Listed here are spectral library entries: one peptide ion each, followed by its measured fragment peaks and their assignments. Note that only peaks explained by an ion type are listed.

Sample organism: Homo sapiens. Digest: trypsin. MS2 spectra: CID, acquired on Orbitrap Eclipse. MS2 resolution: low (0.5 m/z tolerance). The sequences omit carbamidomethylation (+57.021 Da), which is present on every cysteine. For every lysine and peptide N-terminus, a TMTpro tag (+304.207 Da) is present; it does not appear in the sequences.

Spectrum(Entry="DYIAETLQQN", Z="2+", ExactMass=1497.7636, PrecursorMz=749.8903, m_z=np.array([243.2, 261.2, 371.2, 372.1, 389.2, 485.3, 502.3, 583.4, 586.3, 603.3, 604.3, 678.3, 696.4, 697.4, 715.4, 732.4, 740.8, 767.4, 768.4, 803.4, 804.5, 896.5, 897.5, 916.5, 979.5, 997.5, 998.5, 1092.6, 1110.6, 1111.6, 1238.7, 1239.7]), y=np.array([5, 12, 11, 11, 18, 4, 11, 6, 6, 33, 5, 7, 33, 6, 6, 31, 11, 22, 4, 23, 4, 57, 13, 5, 4, 36, 5, 8, 100, 22, 70, 17]), annotation=["y2-H2O", "y2", "y3-H2O", "y3-NH3", "y3", "y4-NH3", "y4", "b2", "y5-NH3", "y5", "y5 13C", "b3-H2O", "b3", "b3 13C", "y6-NH3", "y6", "parent-H2O^2", "b4", "b4 13C", "y7", "y7 13C", "b5", "b5 13C", "y8", "b6-H2O", "b6", "b6 13C", "b7-H2O", "b7", "b7 13C", "b8", "b8 13C"])
How sure: near certain, 99%